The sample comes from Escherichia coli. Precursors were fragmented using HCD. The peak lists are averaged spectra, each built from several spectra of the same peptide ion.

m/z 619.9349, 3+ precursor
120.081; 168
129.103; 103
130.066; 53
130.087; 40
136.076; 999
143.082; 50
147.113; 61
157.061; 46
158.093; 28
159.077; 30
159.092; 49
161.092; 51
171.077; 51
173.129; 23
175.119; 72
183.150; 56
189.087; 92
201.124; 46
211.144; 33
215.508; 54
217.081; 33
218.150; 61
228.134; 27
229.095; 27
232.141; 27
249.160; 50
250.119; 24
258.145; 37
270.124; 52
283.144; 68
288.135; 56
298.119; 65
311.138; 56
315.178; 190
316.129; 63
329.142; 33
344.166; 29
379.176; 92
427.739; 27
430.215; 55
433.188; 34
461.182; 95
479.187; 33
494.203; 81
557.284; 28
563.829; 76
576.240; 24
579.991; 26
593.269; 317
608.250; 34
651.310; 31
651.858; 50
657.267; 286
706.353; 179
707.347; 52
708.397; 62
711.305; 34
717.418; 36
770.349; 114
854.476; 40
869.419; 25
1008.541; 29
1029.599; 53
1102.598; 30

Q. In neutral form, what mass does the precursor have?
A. The calculation (m/z − 1.00728) × 3 returns 1856.783 Da.

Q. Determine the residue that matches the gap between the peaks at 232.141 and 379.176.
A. Subtraction gives 147.035, which matches the residue mass of methionine (M) with oxidation (147.035).

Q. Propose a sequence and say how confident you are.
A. {"EWYFANNYIYDM[+15.9949]GR": "99%"}

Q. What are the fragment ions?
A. 120.081 = F immonium | 136.076 = Y immonium | 158.093 = y1-NH3 | 159.092 = W immonium | 175.119 = y1 | 229.095 = int NN | 232.141 = y2 | 283.144 = int YF-CO | 288.135 = a2 | 298.119 = b2-H2O | 311.138 = int YF | 315.178 = y3-CH4SO | 316.129 = b2 | 379.176 = y3 | 461.182 = b3-H2O | 479.187 = b3 | 494.203 = y4 | 593.269 = y5-CH4SO | 608.250 = b4-H2O | 657.267 = y5 | 706.353 = y6-CH4SO | 707.347 = y6-CH4SO 13C | 770.349 = y6 | 869.419 = y7-CH4SO